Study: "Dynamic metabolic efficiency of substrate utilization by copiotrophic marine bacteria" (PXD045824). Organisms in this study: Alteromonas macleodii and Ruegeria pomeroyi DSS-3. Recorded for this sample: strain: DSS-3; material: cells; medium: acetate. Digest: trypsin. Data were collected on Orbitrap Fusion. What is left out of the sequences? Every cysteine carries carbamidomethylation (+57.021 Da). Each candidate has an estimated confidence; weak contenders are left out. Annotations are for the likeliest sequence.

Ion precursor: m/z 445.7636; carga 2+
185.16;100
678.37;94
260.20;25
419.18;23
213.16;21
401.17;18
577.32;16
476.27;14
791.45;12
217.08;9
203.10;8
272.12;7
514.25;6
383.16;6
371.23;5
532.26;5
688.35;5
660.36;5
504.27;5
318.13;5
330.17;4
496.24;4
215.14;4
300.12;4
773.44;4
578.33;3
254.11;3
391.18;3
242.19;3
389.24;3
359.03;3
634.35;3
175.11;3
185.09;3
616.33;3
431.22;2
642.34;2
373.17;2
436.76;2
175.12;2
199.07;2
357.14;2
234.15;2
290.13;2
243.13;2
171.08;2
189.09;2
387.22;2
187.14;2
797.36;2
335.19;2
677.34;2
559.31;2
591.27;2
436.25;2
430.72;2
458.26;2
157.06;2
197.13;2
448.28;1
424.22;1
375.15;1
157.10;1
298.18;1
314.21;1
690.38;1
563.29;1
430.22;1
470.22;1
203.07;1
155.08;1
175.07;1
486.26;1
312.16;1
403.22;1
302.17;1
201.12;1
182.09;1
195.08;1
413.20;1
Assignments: [(260.20, "y2+"), (389.24, "y3+"), (476.27, "y4+"), (577.32, "y5+"), (678.37, "y6+"), (791.45, "y7+"), (213.16, "b2+"), (314.21, "b3+"), (242.19, "y2-H2O+"), (371.23, "y3-H2O+"), (458.26, "y4-H2O+"), (559.31, "y5-H2O+"), (660.36, "y6-H2O+"), (773.44, "y7-H2O+"), (387.22, "y7-H2O++"), (185.16, "a2+"), (436.76, "parent-H2O++"), (171.08, "int TS-H2O"), (175.11, "int TT-CO"), (185.09, "int TT-H2O"), (187.14, "int IT-CO"), (189.09, "int TS"), (197.13, "int IT-H2O"), (199.07, "int SE-H2O"), (203.10, "int TT"), (215.14, "int IT"), (217.08, "int SE"), (243.13, "int EI"), (272.12, "int TTS-H2O"), (290.13, "int TTS"), (300.12, "int TSE-H2O"), (312.16, "int SEI-H2O"), (318.13, "int TSE"), (330.17, "int SEI"), (403.22, "int ITTS"), (419.18, "int TTSE")]
Interpretation: VITTSEIK - secure, 99%
Modified residues: none
Elemental formula: C39H71N9O14
Error: +0.7 ppm
Matched intensity: 78%
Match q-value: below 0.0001
Species: Ruegeria pomeroyi
Order not shown by the fragments: I7-K8